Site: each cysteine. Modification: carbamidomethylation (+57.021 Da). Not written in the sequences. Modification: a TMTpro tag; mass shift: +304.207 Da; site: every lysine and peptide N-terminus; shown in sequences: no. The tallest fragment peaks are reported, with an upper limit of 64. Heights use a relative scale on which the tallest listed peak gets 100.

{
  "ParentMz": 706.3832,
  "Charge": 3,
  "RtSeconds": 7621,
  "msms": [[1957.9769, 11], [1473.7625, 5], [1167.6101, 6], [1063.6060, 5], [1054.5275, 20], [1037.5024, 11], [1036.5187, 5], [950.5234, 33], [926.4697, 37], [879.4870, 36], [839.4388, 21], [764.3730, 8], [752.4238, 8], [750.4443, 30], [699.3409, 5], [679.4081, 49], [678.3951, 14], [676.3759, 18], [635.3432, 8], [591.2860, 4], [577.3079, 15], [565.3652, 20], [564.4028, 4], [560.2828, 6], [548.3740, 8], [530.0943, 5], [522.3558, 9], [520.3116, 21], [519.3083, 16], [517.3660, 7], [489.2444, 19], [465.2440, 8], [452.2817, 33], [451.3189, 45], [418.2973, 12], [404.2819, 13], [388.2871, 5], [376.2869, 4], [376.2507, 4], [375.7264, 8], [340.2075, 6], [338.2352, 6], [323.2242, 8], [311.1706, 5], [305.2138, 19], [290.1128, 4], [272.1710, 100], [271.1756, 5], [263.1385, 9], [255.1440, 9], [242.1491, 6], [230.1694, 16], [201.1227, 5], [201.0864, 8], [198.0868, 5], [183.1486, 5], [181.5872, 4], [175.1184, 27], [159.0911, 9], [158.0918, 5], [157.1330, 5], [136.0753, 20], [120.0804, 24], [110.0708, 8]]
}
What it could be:
- FLNAEALQSYVAW(+31.99)LR, 0.90
Modified residues: dioxidation on W13; Precursor mass error: -0.0 ppm; Share of listed intensity explained: 55%; Residues whose order the peaks leave open: A12-L14
Assigned peaks:
175.1184,y1 +R
577.3079,y4 +AW(+31.99)L
676.3759,y5 +V
839.4388,y6 +Y
926.4697,y7 +S
1054.5275,y8 +Q
1167.6101,y9 +L
452.2817,b1 +F
565.3652,b2 +L
679.4081,b3 +N
750.4443,b4 +A
879.4870,b5 +E
950.5234,b6 +A
1063.6060,b7 +L
158.0918,y1-NH3
271.1756,y2-NH3
489.2444,y3-NH3
560.2828,y4-NH3
1036.5187,y8-H2O
1037.5024,y8-NH3
201.0864,AE internal
242.1491,LQ internal
263.1385,YV internal
290.1128,AW(+31.99) internal
120.0804,immonium F
136.0753,immonium Y
159.0911,immonium W
305.2138,tag ion

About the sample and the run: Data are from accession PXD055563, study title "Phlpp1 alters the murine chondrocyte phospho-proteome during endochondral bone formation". Organism: Mus musculus. The digesting enzyme was trypsin. Instrument | Orbitrap Fusion Lumos.